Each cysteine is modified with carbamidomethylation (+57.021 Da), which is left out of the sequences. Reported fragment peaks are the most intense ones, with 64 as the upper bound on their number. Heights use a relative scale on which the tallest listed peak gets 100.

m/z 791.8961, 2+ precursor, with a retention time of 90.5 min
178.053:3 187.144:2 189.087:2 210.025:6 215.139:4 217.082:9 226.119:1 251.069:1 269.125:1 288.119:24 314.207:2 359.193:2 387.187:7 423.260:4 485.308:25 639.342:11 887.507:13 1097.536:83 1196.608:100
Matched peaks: 423.260 -> y3, 1097.536 -> y9, 1196.608 -> y10, 217.082 -> b2, 288.119 -> b3, 387.187 -> b4, 189.087 -> a2, 359.193 -> a4, 187.144 -> internal-TL-CO, 215.139 -> internal-TL
Best candidate: SEAVVDTLESEYLK
Estimated confidence: 90%
Alternative assignments: none
Modifications: none
Mass error: +0.2 ppm
Matched intensity: 79%
Bonds covered: 5 of 13
Protein's organism: Homo sapiens
Precursor neutral mass: 1581.778 Da

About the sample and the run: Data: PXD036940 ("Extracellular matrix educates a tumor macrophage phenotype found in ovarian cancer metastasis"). Organism(s): Homo sapiens. Conditions of this sample: clinical group: ovarian cancer metastasis; extract: ECM enrichment, urea solubilization, trypsin digest. Cleavage enzyme: trypsin. Acquisition instrument: Q Exactive.